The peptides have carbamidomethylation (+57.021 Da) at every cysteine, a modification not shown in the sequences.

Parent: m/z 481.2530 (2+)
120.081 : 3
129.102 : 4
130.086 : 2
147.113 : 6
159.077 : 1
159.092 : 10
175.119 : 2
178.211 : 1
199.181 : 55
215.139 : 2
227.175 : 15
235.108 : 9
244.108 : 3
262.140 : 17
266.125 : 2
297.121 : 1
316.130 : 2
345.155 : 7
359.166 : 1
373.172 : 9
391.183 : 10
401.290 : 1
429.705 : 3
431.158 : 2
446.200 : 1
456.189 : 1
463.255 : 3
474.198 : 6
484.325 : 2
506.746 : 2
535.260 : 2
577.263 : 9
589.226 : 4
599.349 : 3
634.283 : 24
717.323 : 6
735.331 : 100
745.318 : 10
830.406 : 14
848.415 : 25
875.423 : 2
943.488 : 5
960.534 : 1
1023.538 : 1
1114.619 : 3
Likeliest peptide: LLTGWEDK
How sure: near certain
Not ruled out: nothing close
Elemental formula: C44H68N10O14 | Calculated monoisotopic mass: 960.4916 Da | Precursor mass error: -0.2 ppm | Share of listed intensity explained: 84% | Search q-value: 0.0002 | Observed mass: 960.491 Da | Order not fixed by the main ion series: none
Peak annotations: 129.10 (y1-H2O), 130.09 (y1-NH3), 147.11 (y1), 159.08 (internal-TG), 159.09 (Imm-W), 199.18 (a2), 215.14 (internal-LT), 227.18 (b2), 244.11 (internal-GW), 262.14 (y2), 316.13 (internal-WE), 345.16 (internal-TGW), 359.17 (y6-H2O(2+)), 373.17 (y3-H2O), 391.18 (y3), 431.16 (internal-WED), 474.20 (internal-TGWE), 577.26 (y4), 634.28 (y5), 717.32 (y6-H2O), 735.33 (y6), 830.41 (y7-H2O), 848.42 (y7)

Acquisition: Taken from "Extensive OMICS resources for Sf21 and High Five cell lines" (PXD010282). Species in the dataset: Spodoptera frugiperda and Trichoplusia ni. Recorded for this sample: strain: High Five; material: cells; extract: tryptic peptides, high pH reversed-phase prefractionated; method: MaxQuant Andromeda peak list, HCD FTMS. The enzyme used for digestion was trypsin. The software merged each recognised isotope cluster into one peak at charge 1.